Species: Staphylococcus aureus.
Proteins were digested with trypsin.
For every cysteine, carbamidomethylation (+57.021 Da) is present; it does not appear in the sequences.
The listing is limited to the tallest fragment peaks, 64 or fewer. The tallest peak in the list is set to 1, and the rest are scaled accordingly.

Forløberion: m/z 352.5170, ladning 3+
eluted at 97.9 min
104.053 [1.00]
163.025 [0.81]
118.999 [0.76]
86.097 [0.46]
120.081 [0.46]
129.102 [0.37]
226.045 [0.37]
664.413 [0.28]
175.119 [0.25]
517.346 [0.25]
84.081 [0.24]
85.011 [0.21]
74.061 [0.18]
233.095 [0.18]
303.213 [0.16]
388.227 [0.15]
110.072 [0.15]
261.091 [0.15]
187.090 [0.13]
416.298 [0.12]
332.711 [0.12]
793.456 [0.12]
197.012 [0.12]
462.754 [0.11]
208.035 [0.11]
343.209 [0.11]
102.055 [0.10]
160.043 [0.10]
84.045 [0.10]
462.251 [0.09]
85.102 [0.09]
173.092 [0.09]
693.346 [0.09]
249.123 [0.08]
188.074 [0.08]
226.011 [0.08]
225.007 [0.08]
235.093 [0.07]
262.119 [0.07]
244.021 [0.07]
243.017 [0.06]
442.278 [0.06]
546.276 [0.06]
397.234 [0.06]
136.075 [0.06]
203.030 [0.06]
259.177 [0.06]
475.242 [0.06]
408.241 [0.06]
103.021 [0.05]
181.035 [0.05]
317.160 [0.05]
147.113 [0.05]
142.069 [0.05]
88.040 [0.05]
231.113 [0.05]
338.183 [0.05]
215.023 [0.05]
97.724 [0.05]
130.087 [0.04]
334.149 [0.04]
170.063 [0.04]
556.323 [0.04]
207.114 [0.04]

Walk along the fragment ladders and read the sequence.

The precursor ion (m/z 352.5170, charge 3+) has a neutral mass of 1054.529 Da.

In the y series, reading runs from the C-terminus and begins at water plus a proton (19.018):
y1 175.119: +156.101 = R
y2 303.213: +128.094 = K
y3 416.298: +113.085 = L/I
y4 517.346: +101.048 = T
y5 664.413: +147.067 = F
y6 793.456: +129.043 = E
Last y -> MH+ (whole peptide): 262.08 = a gap, perhaps D + F, or D + M(+15.99), or M + M

What the steps support is <gap 262.08>EFTLKR; they leave the rest open. Each L may be isoleucine.

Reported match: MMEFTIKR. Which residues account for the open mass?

262.08 = MM (calculated 262.081)
Peptide mass: 1054.530 Da (calculated).

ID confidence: high, 99%
Ions assigned: 74.061 -> imm T, 84.045 -> imm E-H2O, 84.081 -> imm K-NH3, 86.097 -> imm L/I, 102.055 -> imm E, 104.053 -> imm M, 120.081 -> imm F, 175.119 -> y1+, 235.093 -> a2+, 259.177 -> y4++, 303.213 -> y2+, 332.711 -> y5++, 388.227 -> y6-H2O++, 397.234 -> y6++, 416.298 -> y3+, 462.754 -> y7++, 517.346 -> y4+, 664.413 -> y5+, 793.456 -> y6+